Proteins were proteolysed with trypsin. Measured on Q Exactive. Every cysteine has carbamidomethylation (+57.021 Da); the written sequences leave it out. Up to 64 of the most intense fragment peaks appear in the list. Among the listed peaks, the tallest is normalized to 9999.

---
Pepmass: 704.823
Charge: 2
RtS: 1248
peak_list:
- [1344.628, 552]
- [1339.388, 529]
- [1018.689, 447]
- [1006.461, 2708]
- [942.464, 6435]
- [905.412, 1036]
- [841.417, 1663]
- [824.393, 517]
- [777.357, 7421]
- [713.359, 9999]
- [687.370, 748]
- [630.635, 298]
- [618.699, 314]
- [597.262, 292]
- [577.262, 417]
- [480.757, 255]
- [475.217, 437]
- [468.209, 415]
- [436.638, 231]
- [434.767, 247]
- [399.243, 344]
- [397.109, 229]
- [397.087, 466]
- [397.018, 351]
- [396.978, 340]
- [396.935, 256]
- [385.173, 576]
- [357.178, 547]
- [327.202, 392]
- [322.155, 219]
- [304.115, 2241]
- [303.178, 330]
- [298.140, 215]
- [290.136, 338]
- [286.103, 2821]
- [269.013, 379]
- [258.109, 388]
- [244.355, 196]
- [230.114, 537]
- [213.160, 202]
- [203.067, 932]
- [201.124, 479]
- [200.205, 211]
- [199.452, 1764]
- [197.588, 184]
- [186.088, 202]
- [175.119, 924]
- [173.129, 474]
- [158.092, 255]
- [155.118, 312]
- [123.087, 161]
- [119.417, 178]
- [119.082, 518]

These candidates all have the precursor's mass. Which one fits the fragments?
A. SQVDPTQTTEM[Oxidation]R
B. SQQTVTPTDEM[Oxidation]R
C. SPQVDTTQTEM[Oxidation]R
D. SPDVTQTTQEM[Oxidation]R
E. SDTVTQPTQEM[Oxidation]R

Result: E, SDTVTQPTQEM[Oxidation]R. Number of matched b and y ions: 2 for A, 2 for B, 2 for C, 2 for D and 7 for E.

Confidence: very strong, 99%
Interpreted peaks: y1 at 175.12, y2 at 322.16, y6 at 777.36, y7 at 905.41, y8 at 1006.46, b2 at 203.07, b3 at 304.12, y1-17 at 158.09, y6-64 at 713.36, y7-64 at 841.42, y8-64 at 942.46, b3-18 at 286.10, b4-18 at 385.17